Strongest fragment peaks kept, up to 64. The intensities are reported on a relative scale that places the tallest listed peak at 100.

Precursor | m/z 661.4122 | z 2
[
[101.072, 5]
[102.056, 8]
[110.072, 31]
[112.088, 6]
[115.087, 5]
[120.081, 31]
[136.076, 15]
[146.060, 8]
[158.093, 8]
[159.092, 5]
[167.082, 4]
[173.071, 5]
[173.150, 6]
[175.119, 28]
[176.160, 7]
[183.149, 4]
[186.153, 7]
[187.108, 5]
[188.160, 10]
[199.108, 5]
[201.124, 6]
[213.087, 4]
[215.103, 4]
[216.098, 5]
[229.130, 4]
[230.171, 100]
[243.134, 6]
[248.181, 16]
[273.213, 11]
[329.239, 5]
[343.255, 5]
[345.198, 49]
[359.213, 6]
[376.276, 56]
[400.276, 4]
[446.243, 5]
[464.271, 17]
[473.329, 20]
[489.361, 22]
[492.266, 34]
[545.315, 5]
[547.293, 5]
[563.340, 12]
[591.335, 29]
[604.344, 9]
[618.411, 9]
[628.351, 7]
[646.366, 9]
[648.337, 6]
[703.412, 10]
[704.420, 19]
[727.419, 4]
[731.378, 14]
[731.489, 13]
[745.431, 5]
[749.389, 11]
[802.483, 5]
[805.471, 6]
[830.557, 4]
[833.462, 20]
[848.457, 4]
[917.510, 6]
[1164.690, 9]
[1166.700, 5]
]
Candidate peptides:
1. [TMT6plex]-DFVLELK[TMT6plex] (confidence 0.99)
Modified residues: a TMT 6/10/11-plex tag on the N-terminus and a TMT 6/10/11-plex tag on K7
Calculated monoisotopic mass: 1320.8059 Da
Mass error: +3.0 ppm
Intensity explained: 52%
Cleavages seen: 6 of 6
Taxon: Mus musculus
Stretches of unproven order: none
Assignments: E immonium = 102.06, F immonium = 120.08, cleaved tag = 230.17, b1 = 345.20, y1 = 376.28, a2 = 464.27, y2 = 489.36, b2 = 492.27, a3 = 563.34, b3 = 591.34, b4 = 704.42, y4 = 731.49, a5 = 805.47, y5 = 830.56, b5 = 833.46

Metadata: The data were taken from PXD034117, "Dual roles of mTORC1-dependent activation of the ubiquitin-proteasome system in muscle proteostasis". Sample: Mus musculus. Sample conditions: material: skeletal muscle. Peptides were produced with trypsin as the protease. Instrument for these spectra: Q Exactive HF.